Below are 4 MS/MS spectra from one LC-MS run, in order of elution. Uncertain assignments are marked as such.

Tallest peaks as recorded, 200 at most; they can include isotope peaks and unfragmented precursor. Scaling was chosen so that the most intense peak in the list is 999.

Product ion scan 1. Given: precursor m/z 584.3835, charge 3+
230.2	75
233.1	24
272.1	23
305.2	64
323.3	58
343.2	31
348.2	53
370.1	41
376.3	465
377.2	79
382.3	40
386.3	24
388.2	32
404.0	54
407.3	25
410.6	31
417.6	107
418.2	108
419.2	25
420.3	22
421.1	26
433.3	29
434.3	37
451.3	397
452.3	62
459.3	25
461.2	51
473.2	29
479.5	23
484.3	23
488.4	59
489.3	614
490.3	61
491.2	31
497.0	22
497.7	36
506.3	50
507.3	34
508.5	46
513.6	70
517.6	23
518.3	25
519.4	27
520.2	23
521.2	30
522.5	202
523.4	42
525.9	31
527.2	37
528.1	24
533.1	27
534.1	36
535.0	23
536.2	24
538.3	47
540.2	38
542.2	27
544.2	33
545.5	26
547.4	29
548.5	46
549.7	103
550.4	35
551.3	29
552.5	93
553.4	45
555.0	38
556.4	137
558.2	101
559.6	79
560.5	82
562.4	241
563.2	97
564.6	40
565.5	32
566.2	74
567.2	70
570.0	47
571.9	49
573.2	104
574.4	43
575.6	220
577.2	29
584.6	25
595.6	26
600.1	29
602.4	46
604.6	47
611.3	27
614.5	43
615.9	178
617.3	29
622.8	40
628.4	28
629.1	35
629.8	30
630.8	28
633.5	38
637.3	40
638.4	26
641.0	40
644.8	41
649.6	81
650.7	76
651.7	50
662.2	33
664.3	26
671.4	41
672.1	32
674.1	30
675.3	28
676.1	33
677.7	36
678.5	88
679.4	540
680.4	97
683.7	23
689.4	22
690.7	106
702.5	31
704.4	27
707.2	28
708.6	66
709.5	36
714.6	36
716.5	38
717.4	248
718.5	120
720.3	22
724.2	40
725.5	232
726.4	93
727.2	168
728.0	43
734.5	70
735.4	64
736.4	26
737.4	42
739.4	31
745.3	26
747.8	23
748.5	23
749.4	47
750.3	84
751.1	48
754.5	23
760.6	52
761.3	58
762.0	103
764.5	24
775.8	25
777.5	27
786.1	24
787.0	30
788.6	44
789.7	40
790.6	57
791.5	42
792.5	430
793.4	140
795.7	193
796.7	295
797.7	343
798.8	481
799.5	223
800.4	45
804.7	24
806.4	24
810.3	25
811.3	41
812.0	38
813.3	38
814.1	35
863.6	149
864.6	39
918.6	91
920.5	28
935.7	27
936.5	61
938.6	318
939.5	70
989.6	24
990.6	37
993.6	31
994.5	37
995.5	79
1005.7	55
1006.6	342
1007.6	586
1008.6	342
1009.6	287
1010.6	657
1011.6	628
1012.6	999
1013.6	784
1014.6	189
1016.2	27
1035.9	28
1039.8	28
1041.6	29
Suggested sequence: unknown

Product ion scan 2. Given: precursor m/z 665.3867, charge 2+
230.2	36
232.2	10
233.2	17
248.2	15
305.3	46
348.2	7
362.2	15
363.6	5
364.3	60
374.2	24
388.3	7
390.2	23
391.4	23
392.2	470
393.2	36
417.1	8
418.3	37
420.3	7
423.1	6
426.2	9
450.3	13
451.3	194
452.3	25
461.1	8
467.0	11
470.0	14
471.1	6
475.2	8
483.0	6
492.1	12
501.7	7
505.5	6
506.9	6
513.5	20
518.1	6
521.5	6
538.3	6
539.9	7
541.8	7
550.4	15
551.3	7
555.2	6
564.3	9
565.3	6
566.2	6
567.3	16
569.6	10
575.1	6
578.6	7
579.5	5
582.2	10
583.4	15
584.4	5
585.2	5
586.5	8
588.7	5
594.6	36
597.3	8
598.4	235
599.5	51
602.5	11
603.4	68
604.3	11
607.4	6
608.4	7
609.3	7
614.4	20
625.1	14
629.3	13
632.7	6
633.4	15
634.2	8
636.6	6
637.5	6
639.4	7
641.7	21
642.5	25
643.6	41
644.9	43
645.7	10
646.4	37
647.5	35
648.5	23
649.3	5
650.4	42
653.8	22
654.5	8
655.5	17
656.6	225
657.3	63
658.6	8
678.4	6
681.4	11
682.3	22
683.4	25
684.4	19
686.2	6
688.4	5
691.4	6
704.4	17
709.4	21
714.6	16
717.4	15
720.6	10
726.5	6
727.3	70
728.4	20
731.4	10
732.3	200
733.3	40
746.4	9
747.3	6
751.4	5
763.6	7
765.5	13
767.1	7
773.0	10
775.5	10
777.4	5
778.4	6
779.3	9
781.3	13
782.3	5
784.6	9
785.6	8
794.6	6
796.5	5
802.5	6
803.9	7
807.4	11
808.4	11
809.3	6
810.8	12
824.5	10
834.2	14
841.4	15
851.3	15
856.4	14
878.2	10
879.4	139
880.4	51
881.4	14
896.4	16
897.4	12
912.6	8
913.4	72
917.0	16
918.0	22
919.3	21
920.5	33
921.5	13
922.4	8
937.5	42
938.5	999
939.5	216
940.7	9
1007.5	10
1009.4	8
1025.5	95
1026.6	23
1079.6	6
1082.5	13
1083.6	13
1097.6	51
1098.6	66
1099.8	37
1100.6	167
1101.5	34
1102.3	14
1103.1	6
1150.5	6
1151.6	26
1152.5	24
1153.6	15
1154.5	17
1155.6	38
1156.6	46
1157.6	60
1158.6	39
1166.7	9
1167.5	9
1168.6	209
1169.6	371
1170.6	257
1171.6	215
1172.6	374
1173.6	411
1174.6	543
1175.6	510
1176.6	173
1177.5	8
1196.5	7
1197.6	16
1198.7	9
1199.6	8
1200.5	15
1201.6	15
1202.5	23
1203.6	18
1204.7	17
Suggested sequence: no peptide assigned

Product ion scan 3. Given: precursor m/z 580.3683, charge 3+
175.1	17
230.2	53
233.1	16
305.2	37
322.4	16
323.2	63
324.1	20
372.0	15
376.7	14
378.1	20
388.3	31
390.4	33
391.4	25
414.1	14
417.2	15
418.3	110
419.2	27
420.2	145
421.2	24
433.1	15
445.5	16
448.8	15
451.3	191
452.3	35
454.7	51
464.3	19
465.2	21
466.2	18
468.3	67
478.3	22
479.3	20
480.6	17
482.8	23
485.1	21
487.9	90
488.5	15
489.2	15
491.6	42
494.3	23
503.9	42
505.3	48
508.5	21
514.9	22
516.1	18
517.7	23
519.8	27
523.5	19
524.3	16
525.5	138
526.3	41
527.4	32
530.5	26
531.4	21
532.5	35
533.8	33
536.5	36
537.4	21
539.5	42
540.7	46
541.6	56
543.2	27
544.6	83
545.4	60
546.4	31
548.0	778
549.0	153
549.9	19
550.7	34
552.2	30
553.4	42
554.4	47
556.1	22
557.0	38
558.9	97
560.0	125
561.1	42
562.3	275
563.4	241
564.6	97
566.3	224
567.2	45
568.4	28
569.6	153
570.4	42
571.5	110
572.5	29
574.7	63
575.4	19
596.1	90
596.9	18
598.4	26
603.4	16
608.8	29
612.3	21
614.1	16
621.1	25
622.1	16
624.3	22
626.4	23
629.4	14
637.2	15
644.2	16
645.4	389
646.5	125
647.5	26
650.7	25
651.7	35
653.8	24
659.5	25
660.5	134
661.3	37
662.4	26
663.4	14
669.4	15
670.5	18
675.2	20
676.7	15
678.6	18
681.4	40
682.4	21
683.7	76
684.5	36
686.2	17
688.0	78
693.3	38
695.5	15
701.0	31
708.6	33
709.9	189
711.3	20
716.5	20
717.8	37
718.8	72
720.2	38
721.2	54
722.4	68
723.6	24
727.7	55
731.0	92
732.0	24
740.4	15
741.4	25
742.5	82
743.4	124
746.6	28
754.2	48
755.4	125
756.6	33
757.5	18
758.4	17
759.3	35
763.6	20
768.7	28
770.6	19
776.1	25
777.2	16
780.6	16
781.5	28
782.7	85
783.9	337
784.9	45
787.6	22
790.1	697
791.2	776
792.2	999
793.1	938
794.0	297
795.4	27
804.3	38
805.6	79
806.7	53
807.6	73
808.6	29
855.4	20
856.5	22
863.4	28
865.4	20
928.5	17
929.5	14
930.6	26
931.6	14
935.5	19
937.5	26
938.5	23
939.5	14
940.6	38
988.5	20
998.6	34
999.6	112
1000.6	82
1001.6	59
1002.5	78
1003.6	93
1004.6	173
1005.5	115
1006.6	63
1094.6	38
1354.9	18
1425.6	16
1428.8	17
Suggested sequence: [+304.2071]-DELK[+304.2071]PPK[+304.2071], 85%
Chemical formula: C61[13C]21H138N12[15N]6O21
Species: Homo sapiens
Order taken from the database: L3-K4
Ion assignments:
b1	420.2
b1 isotope	421.2
y1	451.3
y1 isotope	452.3
b4²⁺	548.0
y5²⁺	596.1
y3	645.4
y3 isotope	646.5
y6²⁺	660.5
b4	1094.6

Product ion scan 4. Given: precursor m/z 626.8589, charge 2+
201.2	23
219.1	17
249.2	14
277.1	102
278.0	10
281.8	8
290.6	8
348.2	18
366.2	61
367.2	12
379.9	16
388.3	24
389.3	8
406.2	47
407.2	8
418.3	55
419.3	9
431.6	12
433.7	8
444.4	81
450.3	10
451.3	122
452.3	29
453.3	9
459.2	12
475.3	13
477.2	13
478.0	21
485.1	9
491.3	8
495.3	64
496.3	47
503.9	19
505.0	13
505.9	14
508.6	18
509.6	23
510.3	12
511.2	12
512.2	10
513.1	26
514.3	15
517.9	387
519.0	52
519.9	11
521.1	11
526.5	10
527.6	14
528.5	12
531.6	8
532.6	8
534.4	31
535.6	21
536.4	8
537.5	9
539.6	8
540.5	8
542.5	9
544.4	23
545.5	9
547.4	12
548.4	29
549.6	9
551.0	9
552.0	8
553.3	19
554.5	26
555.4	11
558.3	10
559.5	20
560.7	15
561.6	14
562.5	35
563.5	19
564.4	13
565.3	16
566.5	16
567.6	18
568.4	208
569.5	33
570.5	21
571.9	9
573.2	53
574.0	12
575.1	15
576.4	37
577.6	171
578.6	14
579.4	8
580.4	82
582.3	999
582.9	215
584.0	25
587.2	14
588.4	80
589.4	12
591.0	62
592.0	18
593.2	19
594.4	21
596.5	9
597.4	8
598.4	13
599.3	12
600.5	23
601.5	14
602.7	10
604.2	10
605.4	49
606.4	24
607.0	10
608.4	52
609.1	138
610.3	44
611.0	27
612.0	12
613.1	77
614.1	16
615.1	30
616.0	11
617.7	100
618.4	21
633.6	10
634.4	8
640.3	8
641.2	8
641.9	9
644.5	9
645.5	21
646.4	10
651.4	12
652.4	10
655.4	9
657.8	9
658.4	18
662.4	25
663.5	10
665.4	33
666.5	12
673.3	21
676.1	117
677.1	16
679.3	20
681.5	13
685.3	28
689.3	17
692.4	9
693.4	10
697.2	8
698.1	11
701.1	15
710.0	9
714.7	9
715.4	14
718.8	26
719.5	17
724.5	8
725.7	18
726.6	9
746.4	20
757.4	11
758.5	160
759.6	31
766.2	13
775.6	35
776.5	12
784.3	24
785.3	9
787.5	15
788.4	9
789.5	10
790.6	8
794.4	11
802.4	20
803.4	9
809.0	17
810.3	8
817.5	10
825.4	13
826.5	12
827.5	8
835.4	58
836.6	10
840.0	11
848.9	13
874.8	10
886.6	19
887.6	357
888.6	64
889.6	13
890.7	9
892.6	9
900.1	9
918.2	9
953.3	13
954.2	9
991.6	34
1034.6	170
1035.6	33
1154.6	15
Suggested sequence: not identified

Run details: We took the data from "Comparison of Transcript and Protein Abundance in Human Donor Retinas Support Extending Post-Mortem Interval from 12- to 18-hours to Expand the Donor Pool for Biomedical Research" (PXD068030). Sample from Homo sapiens. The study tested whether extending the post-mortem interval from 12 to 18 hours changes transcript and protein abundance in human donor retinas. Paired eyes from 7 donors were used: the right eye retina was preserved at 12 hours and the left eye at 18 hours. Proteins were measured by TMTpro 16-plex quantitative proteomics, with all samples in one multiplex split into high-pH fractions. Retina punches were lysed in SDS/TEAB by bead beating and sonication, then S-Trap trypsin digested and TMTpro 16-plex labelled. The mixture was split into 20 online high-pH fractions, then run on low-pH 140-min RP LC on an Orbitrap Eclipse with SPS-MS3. Conditions of this sample: material: retina (macular punch inferior to fovea); mixed in multiplex: post-mortem interval 12 h and 18 h, 7 donors; fraction: high pH fraction 24% acetonitrile. The protease used was trypsin. Fragment spectra were generated by CID and measured on Orbitrap Eclipse. The fragment scans are low resolution (about ±0.5 m/z).